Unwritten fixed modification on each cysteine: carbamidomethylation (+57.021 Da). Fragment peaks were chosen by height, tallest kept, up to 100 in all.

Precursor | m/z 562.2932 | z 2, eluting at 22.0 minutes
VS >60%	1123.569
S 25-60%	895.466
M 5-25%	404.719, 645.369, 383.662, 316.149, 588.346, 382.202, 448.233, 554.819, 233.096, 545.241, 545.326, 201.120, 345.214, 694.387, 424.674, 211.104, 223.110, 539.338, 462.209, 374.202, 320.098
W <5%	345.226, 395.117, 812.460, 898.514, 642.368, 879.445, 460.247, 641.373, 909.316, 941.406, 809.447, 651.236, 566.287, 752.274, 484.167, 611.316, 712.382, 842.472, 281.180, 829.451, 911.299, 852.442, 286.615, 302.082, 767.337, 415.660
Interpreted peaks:
1123.569,parent
895.466,y8
404.719,y7^2
645.369,y6
316.149,b3
588.346,y5
448.233,y8^2
201.120,a2
211.104,b2-18
345.226,y3
460.247,y4
Assignment: DISYGKDGIR (99%)
Precursor mass error: +4.4 ppm | Bonds covered: 6 of 9 | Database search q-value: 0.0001 | Protein's organism: Flavobacterium johnsoniae

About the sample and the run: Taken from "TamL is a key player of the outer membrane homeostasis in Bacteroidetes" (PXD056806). Organism: Flavobacterium johnsoniae. Conditions of this sample: medium: CYE medium. Digestion of the proteins employed trypsin. The mass spectrometer used for acquisition was timsTOF Pro.